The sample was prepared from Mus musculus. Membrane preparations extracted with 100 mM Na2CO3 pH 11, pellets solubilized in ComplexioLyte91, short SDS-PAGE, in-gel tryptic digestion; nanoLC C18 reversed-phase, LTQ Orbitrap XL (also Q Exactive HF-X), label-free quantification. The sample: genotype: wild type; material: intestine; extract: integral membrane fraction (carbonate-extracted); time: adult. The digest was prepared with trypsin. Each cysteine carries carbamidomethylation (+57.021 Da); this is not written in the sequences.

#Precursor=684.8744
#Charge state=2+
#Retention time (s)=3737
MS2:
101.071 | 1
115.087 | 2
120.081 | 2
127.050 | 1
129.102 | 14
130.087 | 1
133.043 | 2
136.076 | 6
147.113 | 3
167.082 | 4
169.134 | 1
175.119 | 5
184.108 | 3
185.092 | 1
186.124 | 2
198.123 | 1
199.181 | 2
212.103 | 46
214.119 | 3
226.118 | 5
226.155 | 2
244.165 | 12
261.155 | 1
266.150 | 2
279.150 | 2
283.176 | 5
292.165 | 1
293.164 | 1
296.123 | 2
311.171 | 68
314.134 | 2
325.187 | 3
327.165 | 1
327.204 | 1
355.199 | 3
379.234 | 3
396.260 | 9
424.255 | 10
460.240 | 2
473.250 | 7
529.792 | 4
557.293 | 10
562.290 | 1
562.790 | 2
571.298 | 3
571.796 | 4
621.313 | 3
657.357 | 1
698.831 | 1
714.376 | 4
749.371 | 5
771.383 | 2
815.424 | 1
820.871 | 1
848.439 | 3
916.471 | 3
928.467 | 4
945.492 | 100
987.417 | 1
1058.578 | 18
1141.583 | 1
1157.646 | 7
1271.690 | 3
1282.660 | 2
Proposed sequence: PNVLPVQCTGKR
How sure: very strong, 99%
Matched intensity: 73%
Source protein: Sodium/potassium-transporting ATPase subunit beta-1 (Atp1b1, P14094)
Protein's organism: Mus musculus
Observed mass: 1367.734 Da
Residues whose order the peaks leave open: C8-K11
Peak identities:
- 101.071: immonium Q
- 133.043: immonium C(cam)
- 175.119: y1+
- 184.108: a2+
- 186.124: int GK
- 212.103: b2+
- 214.119: int NV
- 283.176: a3+
- 293.164: b3-H2O+
- 311.171: b3+
- 325.187: int PVQ
- 327.204: int NVL
- 396.260: a4+
- 424.255: b4+
- 473.250: y8++
- 529.792: y9++
- 621.313: y5+
- 749.371: y6+
- 848.439: y7+
- 928.467: y8-NH3+
- 945.492: y8+
- 1058.578: y9+
- 1157.646: y10+
- 1271.690: y11+